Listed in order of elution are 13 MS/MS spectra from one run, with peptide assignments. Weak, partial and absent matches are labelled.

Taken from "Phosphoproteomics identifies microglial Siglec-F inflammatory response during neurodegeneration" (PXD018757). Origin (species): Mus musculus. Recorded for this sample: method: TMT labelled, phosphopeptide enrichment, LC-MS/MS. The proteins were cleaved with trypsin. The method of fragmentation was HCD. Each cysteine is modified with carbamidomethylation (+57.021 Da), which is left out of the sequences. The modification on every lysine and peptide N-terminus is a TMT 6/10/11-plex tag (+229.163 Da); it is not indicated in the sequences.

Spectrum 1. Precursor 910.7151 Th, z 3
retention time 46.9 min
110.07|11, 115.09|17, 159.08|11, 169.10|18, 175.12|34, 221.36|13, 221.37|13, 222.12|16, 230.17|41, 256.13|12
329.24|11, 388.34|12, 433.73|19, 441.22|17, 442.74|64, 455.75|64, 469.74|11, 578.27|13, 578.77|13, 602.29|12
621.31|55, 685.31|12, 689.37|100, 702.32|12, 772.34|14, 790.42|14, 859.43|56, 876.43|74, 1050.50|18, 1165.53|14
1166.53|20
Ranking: {"VSTGDTS[Phospho]PCGTEDSSPASPM[Oxidation]HER": 0.50, "VSTGDTSPCGTEDSS[Phospho]PASPM[Oxidation]HER": 0.15, "VSTGDTSPCGTEDS[Phospho]SPASPM[Oxidation]HER": 0.10, "VSTGDTSPCGT[Phospho]EDSSPASPM[Oxidation]HER": 0.05}
The site of the modification is ambiguous.
Fragment assignments, assuming the first:
- immonium H, 110.07
- y1, 175.12
- whole tag, 230.17
- SPA internal, 256.13
- b1, 329.24
- y3, 441.22
- y5-64, 621.31
- y5, 685.31
- b5, 689.37
- y6, 772.34
- b6, 790.42
- b7-98, 859.43
- y8-64, 876.43
- y10-64, 1050.50
- y11-64, 1165.53
- y11-64 iso1, 1166.53

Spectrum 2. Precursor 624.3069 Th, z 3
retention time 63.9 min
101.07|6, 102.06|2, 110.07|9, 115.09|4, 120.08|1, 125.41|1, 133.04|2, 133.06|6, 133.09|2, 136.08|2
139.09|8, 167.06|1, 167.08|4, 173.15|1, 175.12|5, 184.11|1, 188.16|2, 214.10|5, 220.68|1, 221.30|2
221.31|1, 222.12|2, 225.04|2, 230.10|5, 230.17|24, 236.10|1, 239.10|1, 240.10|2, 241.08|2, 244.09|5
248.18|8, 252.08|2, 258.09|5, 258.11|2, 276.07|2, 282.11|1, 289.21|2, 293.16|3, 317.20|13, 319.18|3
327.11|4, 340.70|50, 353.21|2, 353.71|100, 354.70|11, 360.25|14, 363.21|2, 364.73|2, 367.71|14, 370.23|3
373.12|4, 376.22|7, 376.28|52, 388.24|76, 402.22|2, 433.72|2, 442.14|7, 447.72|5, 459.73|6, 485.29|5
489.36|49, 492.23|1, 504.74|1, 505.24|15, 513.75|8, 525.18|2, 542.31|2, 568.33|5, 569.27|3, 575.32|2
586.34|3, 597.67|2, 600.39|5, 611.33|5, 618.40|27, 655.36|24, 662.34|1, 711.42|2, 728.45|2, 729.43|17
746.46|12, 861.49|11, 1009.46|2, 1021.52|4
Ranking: {"SAPTS[Phospho]PCDQELK": 0.98}
PTMs: phosphorylation on S5
Cleavages seen: 10 of 11
Fragment assignments:
- immonium Q, 101.07
- immonium E, 102.06
- immonium C(cam), 133.04
- PC-28 internal, 230.10
- whole tag, 230.17
- QE-18 internal, 240.10
- DQ internal, 244.09
- PC internal, 258.09
- QE internal, 258.11
- CD internal, 276.07
- a1, 289.21
- b1, 317.20
- a2, 360.25
- y4-18^2, 364.73
- b2-18, 370.23
- PCD internal, 373.12
- y1, 376.28
- b2, 388.24
- b3, 485.29
- y2, 489.36
- b4-18, 568.33
- b4, 586.34
- y3-18, 600.39
- y3, 618.40
- b5-98, 655.36
- y4-18, 728.45
- y4-17, 729.43
- y4, 746.46
- y5, 861.49
- y6, 1021.52

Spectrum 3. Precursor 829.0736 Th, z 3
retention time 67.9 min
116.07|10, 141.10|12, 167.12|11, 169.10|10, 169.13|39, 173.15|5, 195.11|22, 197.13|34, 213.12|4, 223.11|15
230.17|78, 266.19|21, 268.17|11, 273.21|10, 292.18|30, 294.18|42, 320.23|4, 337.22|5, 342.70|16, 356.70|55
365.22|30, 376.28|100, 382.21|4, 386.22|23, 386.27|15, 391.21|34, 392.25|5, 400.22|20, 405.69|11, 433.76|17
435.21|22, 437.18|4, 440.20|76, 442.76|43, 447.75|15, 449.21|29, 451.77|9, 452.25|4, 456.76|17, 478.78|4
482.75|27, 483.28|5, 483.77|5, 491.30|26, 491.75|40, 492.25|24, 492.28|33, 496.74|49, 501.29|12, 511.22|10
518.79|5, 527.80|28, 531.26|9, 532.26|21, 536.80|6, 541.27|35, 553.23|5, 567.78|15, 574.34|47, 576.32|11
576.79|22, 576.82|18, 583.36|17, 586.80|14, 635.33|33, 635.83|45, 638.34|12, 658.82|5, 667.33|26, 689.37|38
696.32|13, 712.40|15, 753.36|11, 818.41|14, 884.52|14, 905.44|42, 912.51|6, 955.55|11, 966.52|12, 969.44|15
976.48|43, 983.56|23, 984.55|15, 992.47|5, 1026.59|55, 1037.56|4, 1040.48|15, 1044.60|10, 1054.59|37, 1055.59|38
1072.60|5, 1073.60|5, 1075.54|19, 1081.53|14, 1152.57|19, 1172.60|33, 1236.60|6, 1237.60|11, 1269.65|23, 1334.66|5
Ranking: {"RQS[Phospho]ESIAAPPVASEDM[Oxidation]DK": 0.99}
PTMs: phosphorylation on S3 and oxidation on M16
Cleavages seen: 12 of 17
Fragment assignments:
- whole tag, 230.17
- PVA internal, 268.17
- b3-98^2, 292.18
- PPV internal, 294.18
- b4-98^2, 356.70
- APPV internal, 365.22
- y1, 376.28
- b1, 386.27
- b5-98^2, 400.22
- b4^2, 405.69
- b5-18^2, 440.20
- b5^2, 449.21
- PPVAS internal, 452.25
- b6-98^2, 456.76
- y2, 491.30
- b7-98^2, 492.28
- b6-18^2, 496.74
- b8-98^2, 527.80
- b7-18^2, 532.26
- b7^2, 541.27
- b8-18^2, 567.78
- y3-64, 574.34
- b9-98^2, 576.32
- b8^2, 576.79
- b3-98, 583.36
- y10-64^2, 635.33
- y10-64^2 iso1, 635.83
- y3, 638.34
- y10-17^2, 658.82
- y10^2, 667.33
- y4-64, 689.37
- b4-98, 712.40
- y4, 753.36
- y5-64, 818.41
- y6-64, 905.44
- b6-98, 912.51
- y6, 969.44
- y7-64, 976.48
- b7-98, 983.56
- b6-18, 992.47
- y7, 1040.48
- b8-98, 1054.59
- b8-98 iso1, 1055.59
- y8-64, 1075.54
- b7, 1081.53
- b8, 1152.57
- y9-64, 1172.60
- y9, 1236.60
- y10-64, 1269.65

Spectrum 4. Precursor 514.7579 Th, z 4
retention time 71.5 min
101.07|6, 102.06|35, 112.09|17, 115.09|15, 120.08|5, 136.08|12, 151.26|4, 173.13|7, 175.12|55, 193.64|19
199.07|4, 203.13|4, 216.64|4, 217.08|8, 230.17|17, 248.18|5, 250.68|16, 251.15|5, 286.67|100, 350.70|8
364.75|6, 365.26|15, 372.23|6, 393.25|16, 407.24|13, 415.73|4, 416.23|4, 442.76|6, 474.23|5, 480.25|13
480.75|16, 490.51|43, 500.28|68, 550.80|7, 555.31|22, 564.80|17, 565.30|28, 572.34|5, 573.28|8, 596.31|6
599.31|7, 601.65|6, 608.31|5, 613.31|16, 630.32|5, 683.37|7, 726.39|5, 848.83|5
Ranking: {"RADQLADESLES[Phospho]TRR": 0.75, "RADQLADESLEST[Phospho]RR": 0.20, "RADQLADES[Phospho]LESTRR": 0.05}
The site of the modification is ambiguous.
Fragment assignments, assuming the first:
- immonium Q, 101.07
- immonium E, 102.06
- immonium R-17, 112.09
- y1, 175.12
- b1^2, 193.64
- ES-18 internal, 199.07
- y3^2, 216.64
- ES internal, 217.08
- whole tag, 230.17
- y4-98^2, 251.15
- b3^2, 286.67
- b4^2, 350.70
- b5^2, 407.24
- y7-98^2, 415.73
- y7-98^2 iso1, 416.23
- b6^2, 442.76
- y8-98^2, 480.25
- y8-98^2 iso1, 480.75
- b7^2, 500.28
- b3-17, 555.31
- b8^2, 564.80
- b3, 572.34
- y10-98^2, 573.28
- b9-18^2, 599.31
- b9^2, 608.31
- b4-17, 683.37

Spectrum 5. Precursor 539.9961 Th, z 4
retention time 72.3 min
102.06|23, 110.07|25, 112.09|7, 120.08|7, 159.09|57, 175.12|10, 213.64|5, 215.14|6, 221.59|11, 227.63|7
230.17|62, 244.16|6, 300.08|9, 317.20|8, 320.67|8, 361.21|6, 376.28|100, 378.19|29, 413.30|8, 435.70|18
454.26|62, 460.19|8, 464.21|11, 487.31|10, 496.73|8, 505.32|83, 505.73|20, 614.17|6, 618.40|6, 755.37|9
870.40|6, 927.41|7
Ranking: {"SHWDDGT[Phospho]NDSDLEK": 0.80, "SHWDDGTNDS[Phospho]DLEK": 0.15}
The site of the modification is ambiguous.
Fragment assignments, assuming the first:
- immonium E, 102.06
- immonium H, 110.07
- immonium W, 159.09
- b2^2, 227.63
- whole tag, 230.17
- y2-18^2, 244.16
- b1, 317.20
- b3^2, 320.67
- y1, 376.28
- b4^2, 378.19
- b5^2, 435.70
- b2, 454.26
- b6^2, 464.21
- y2-18, 487.31
- y2, 505.32
- b7-98^2, 505.73
- y3, 618.40
- b4, 755.37
- b5, 870.40
- b6, 927.41

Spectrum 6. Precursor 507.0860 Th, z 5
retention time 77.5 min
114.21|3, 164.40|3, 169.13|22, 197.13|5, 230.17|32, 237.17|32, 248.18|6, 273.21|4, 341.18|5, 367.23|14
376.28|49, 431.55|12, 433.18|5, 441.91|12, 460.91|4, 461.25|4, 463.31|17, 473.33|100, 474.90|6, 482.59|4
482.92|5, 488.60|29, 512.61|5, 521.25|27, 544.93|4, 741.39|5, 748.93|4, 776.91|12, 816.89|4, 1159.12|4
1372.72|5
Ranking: {"HAQDS[Phospho]SKEGTAPVLVPK": 0.35, "HAQDSS[Phospho]KEGTAPVLVPK": 0.35, "HAQDSSKEGT[Phospho]APVLVPK": 0.20}
The site of the modification is ambiguous.
Fragment assignments, assuming the first:
- PV-28 internal, 169.13
- PV internal, 197.13
- whole tag, 230.17
- y2^2, 237.17
- b4^2, 341.18
- b1, 367.23
- y1, 376.28
- b7^3, 431.55
- y2, 473.33
- b10-98^2, 741.39
- b11-98^2, 776.91
- b11-18^2, 816.89

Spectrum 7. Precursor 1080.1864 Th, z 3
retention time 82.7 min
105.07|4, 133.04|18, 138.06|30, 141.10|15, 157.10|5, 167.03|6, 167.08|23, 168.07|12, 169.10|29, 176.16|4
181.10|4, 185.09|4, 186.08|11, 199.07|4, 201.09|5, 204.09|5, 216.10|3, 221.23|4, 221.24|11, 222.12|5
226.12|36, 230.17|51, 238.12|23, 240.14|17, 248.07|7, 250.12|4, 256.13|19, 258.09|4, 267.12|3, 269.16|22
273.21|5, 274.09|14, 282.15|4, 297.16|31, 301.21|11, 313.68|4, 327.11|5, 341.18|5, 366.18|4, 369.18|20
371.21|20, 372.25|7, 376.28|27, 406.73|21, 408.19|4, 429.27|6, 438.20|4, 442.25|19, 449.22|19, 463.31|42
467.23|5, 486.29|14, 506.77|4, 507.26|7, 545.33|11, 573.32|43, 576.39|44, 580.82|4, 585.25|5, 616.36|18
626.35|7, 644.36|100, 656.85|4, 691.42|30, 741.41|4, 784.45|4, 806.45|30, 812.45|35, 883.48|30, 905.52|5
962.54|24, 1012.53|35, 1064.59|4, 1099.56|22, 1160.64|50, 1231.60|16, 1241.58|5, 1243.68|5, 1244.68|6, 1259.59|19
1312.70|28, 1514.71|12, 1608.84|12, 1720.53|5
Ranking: {"AAGGSAPAAESCPSAPAGAST[Phospho]PTGVDDLSK": 0.90, "AAGGSAPAAESCPSAPAGAS[Phospho]TPTGVDDLSK": 0.10}
The site of the modification is ambiguous.
PTMs: phosphorylation on T21
Cleavages seen: 21 of 29
Fragment assignments, assuming the first:
- immonium C(cam), 133.04
- AP-28 internal, 141.10
- GV internal, 157.10
- PS-18 internal, 167.08
- AP internal, 169.10
- PS internal, 185.09
- AE internal, 201.09
- GSA internal, 216.10
- PAG internal, 226.12
- whole tag, 230.17
- SAP-18 internal, 238.12
- APA internal, 240.14
- SC internal, 248.07
- SAP internal, 256.13
- CP internal, 258.09
- a1, 273.21
- APAG internal, 297.16
- b1, 301.21
- PAAE internal, 369.18
- b2, 372.25
- y1, 376.28
- b3, 429.27
- y2, 463.31
- b4, 486.29
- a5, 545.33
- b5, 573.32
- y3, 576.39
- y9^2, 580.82
- PTGVDD internal, 585.25
- a6, 616.36
- b6-18, 626.35
- b6, 644.36
- y4, 691.42
- b7, 741.41
- a8, 784.45
- y5, 806.45
- b8, 812.45
- b9, 883.48
- y6, 905.52
- y7, 962.54
- b10, 1012.53
- b11, 1099.56
- y9, 1160.64
- a12, 1231.60
- b12-18, 1241.58
- y10-98, 1243.68
- y10-98 iso1, 1244.68
- b12, 1259.59
- b15, 1514.71

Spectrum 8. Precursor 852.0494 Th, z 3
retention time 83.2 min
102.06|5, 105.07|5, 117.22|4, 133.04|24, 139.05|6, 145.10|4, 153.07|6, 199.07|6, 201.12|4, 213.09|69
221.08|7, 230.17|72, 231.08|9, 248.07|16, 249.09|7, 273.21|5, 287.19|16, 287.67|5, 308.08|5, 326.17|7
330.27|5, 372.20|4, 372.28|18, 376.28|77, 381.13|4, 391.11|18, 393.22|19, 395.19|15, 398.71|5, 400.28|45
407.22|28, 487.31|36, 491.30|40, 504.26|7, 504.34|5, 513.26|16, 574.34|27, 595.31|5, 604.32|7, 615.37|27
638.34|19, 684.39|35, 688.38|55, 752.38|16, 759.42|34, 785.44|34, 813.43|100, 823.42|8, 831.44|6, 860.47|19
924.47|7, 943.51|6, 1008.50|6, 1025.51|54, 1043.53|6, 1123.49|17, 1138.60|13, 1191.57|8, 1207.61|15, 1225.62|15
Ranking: {"GISQS[Phospho]EPDLSCM[Oxidation]TANM[Oxidation]DK": 0.99}
PTMs: phosphorylation on S5, oxidation on M12 and oxidation on M16
Cleavages seen: 11 of 17
Fragment assignments:
- immonium E, 102.06
- immonium C(cam), 133.04
- IS internal, 201.12
- PD internal, 213.09
- whole tag, 230.17
- M[Oxidation]T-18 internal, 231.08
- SC internal, 248.07
- M[Oxidation]T internal, 249.09
- b1, 287.19
- CM[Oxidation] internal, 308.08
- PDL internal, 326.17
- a2, 372.28
- y1, 376.28
- b2, 400.28
- b3, 487.31
- y2, 491.30
- y3-64, 574.34
- b4, 615.37
- y3, 638.34
- b5-98, 684.39
- y4-64, 688.38
- y4, 752.38
- y5-64, 759.42
- b6-98, 813.43
- y5, 823.42
- y6-64, 860.47
- y6, 924.47
- b8-98, 1025.51
- b8, 1123.49
- b9-98, 1138.60
- b10-98, 1225.62

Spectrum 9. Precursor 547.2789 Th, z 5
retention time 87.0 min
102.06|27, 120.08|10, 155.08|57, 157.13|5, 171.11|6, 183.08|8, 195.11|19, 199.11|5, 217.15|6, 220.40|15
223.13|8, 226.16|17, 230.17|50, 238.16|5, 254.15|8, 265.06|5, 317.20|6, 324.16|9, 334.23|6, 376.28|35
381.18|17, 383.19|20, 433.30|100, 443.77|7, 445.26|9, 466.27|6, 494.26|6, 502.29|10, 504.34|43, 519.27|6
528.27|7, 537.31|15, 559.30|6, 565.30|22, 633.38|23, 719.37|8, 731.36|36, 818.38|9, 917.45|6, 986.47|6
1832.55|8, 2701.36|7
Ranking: {"SQGGGDSVS[Phospho]PTPPEGLAPGVEAGK": 0.80, "SQGGGDSVSPT[Phospho]PPEGLAPGVEAGK": 0.20}
The site of the modification is ambiguous.
Fragment assignments, assuming the first:
- immonium E, 102.06
- PG internal, 155.08
- GL internal, 171.11
- PP internal, 195.11
- PT internal, 199.11
- y2^2, 217.15
- whole tag, 230.17
- PGV internal, 254.15
- S[Phospho]P internal, 265.06
- b1, 317.20
- PPE internal, 324.16
- y1, 376.28
- PPEG internal, 381.18
- PGVE internal, 383.19
- y2, 433.30
- y7^2, 443.77
- b2, 445.26
- PPEGL internal, 494.26
- b3, 502.29
- y3, 504.34
- b4, 559.30
- PPEGLA internal, 565.30
- y4, 633.38
- b6, 731.36
- b7, 818.38
- b8, 917.45
- b9-98, 986.47

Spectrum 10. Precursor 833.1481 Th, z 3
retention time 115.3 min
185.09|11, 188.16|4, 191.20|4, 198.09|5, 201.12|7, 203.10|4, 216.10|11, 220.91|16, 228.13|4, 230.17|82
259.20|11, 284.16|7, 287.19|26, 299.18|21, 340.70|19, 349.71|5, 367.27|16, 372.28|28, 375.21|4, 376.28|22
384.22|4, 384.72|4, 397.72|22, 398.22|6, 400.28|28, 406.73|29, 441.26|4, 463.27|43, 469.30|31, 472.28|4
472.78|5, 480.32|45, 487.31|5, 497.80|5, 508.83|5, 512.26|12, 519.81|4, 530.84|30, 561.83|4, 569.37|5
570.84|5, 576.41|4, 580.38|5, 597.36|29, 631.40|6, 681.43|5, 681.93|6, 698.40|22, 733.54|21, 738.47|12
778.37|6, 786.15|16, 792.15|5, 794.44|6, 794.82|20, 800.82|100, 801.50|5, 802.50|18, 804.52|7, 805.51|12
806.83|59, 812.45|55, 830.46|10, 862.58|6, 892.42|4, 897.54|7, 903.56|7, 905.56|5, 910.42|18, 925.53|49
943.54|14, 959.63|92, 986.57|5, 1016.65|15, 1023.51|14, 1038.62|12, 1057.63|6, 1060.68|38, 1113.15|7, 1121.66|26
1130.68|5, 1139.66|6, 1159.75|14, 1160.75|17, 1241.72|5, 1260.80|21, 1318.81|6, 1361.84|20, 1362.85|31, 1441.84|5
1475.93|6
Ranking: {"GIS[Phospho]QTNLITTVTPEKK": 0.90, "GISQT[Phospho]NLITTVTPEKK": 0.05}
The site of the modification is ambiguous.
PTMs: phosphorylation on S3
Cleavages seen: 12 of 15
Fragment assignments, assuming the first:
- TT-18 internal, 185.09
- TN-18 internal, 198.09
- TV internal, 201.12
- TT internal, 203.10
- TN internal, 216.10
- NL internal, 228.13
- whole tag, 230.17
- a1, 259.20
- b1, 287.19
- y2^2, 367.27
- a2, 372.28
- y1, 376.28
- b2, 400.28
- b3-98, 469.30
- y4^2, 480.32
- EK internal, 487.31
- y5^2, 530.84
- y6^2, 580.38
- b4-98, 597.36
- y8^2, 681.43
- y8^2 iso1, 681.93
- b5-98, 698.40
- y2, 733.54
- b5-18, 778.37
- b6-98, 812.45
- y3, 862.58
- b6-18, 892.42
- b6, 910.42
- b7-98, 925.53
- y4, 959.63
- b7, 1023.51
- b8-98, 1038.62
- y5, 1060.68
- b9-98, 1139.66
- y6, 1159.75
- y6 iso1, 1160.75
- y7, 1260.80
- y8, 1361.84
- y8 iso1, 1362.85

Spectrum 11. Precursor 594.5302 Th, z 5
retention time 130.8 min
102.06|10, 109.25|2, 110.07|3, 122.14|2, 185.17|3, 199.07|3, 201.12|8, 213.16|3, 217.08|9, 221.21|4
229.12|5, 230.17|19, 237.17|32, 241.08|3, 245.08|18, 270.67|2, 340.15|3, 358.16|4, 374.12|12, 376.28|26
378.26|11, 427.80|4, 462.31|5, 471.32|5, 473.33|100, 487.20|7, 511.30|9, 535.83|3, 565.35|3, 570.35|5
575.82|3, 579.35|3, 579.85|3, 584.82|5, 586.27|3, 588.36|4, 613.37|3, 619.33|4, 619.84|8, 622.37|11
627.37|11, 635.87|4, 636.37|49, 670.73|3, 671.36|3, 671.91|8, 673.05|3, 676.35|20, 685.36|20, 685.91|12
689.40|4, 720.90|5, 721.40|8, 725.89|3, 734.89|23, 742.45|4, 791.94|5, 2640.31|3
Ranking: {"KVS[Phospho]VSESNVLLDEEVLTDPK": 0.98}
PTMs: phosphorylation on S3
Cleavages seen: 7 of 19
Fragment assignments:
- immonium E, 102.06
- VL-28 internal, 185.17
- SE-18 internal, 199.07
- LD-28 internal, 201.12
- VL internal, 213.16
- SE internal, 217.08
- LD internal, 229.12
- whole tag, 230.17
- y2^2, 237.17
- DE internal, 245.08
- LDE-18 internal, 340.15
- LDE internal, 358.16
- DEE internal, 374.12
- y1, 376.28
- b3-98^2, 378.26
- b4-98^2, 427.80
- b5-98^2, 471.32
- y2, 473.33
- LDEE internal, 487.20
- b5-18^2, 511.30
- b6-98^2, 535.83
- y3-18, 570.35
- b6-18^2, 575.82
- b7-98^2, 579.35
- b7-98^2 iso1, 579.85
- b6^2, 584.82
- y3, 588.36
- b7-18^2, 619.33
- b8-98^2, 636.37
- b8-18^2, 676.35
- b8^2, 685.36
- b9-98^2, 685.91
- y4, 689.40
- b9-18^2, 725.89
- b9^2, 734.89
- b10-98^2, 742.45
- y12-17^2, 791.94

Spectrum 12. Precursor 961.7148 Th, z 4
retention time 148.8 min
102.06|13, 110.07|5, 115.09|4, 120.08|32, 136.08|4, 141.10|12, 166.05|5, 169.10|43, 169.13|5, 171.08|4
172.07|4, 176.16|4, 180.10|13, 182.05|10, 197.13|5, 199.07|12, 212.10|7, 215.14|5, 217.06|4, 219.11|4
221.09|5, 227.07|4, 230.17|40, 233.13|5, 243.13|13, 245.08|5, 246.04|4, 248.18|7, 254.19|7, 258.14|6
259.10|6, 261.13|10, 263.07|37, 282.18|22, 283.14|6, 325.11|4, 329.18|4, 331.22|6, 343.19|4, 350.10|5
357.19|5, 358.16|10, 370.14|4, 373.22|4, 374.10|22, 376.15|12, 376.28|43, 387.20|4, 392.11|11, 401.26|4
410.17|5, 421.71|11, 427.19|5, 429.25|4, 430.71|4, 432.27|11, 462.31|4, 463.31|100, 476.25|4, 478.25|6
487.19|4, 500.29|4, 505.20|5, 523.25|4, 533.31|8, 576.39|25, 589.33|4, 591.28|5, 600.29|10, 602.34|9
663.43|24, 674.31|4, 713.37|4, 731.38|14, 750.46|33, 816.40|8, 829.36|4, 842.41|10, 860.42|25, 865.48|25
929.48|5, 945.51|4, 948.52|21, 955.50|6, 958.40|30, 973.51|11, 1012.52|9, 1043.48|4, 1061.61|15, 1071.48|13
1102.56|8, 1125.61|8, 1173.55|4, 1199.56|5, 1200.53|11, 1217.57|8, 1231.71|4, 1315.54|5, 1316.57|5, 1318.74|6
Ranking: {"TTTS[Phospho]EELEDM[Oxidation]LESGNPAIFASGIIM[Oxidation]DSSISK": 0.90, "TTT[Phospho]SEELEDM[Oxidation]LESGNPAIFASGIIM[Oxidation]DSSISK": 0.05}
The site of the modification is ambiguous.
PTMs: phosphorylation on S4, oxidation on M10 and oxidation on M25
Cleavages seen: 15 of 30
Fragment assignments, assuming the first:
- immonium E, 102.06
- immonium F, 120.08
- PA-28 internal, 141.10
- PA internal, 169.10
- GN internal, 172.07
- NP internal, 212.10
- EL-28 internal, 215.14
- FA internal, 219.11
- ED-18 internal, 227.07
- whole tag, 230.17
- M[Oxidation]L-28 internal, 233.13
- EL internal, 243.13
- ED internal, 245.08
- SGI internal, 258.14
- SGN internal, 259.10
- M[Oxidation]L internal, 261.13
- DM[Oxidation] internal, 263.07
- PAI internal, 282.18
- NPA internal, 283.14
- ASGI internal, 329.18
- b1, 331.22
- M[Oxidation]DS internal, 350.10
- LED internal, 358.16
- EDM[Oxidation]-18 internal, 374.10
- DM[Oxidation]L internal, 376.15
- y1, 376.28
- EDM[Oxidation] internal, 392.11
- PAIF internal, 429.25
- b2, 432.27
- y2, 463.31
- PAIFA internal, 500.29
- LEDM[Oxidation] internal, 505.20
- b3, 533.31
- y3, 576.39
- b4-98, 602.34
- y4, 663.43
- b5-98, 731.38
- y5, 750.46
- b5, 829.36
- b6-98, 860.42
- y6, 865.48
- y7-64, 948.52
- b6, 958.40
- b7-98, 973.51
- y7, 1012.52
- a7, 1043.48
- y8-64, 1061.61
- b7, 1071.48
- b8-98, 1102.56
- y8, 1125.61
- b8, 1200.53
- b9-98, 1217.57
- y10-64, 1231.71
- y11-64, 1318.74

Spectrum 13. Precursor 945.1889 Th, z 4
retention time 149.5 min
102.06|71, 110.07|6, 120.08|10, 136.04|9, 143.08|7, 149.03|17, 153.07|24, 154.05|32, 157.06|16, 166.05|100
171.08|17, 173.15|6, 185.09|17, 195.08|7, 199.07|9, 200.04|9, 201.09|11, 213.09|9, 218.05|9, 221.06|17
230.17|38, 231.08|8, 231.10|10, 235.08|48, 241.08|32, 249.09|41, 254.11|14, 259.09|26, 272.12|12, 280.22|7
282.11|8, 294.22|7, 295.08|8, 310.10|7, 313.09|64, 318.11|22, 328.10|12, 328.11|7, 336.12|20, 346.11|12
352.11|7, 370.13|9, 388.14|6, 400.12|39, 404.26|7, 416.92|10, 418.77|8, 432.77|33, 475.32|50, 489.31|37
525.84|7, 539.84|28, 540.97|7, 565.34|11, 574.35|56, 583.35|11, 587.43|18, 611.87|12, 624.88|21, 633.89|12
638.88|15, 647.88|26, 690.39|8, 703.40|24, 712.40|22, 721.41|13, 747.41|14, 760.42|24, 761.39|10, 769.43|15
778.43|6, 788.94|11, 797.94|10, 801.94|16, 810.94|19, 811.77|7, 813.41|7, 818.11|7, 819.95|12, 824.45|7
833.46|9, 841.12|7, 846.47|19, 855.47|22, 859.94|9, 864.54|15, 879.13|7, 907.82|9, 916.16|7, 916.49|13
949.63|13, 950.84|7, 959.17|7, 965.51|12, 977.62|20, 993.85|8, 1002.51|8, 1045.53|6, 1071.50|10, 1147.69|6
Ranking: {"KYGGITS[Phospho]FENTAIEVDREIAEEEEESM[Oxidation]M[Oxidation]": 0.90, "KYGGIT[Phospho]SFENTAIEVDREIAEEEEESM[Oxidation]M[Oxidation]": 0.05}
The site of the modification is ambiguous.
PTMs: phosphorylation on S7, oxidation on M27 and oxidation on M28
Cleavages seen: 9 of 27
Fragment assignments, assuming the first:
- immonium E, 102.06
- immonium F, 120.08
- y1, 166.05
- whole tag, 230.17
- y2-64, 249.09
- b1^2, 294.22
- y2-18, 295.08
- y2, 313.09
- y3-64, 336.12
- EEE-18 internal, 370.13
- EEE internal, 388.14
- y3, 400.12
- b3^2, 404.26
- b4^2, 432.77
- b5^2, 489.31
- b6^2, 539.84
- b7-98^2, 574.35
- b1, 587.43
- b8-98^2, 647.88
- b9-98^2, 712.40
- b9^2, 761.39
- b10-98^2, 769.43
- b11-98^2, 819.95
- b12-98^2, 855.47
- b11-18^2, 859.94
- b4, 864.54
- a5, 949.63
- b5, 977.62
- b7-98, 1147.69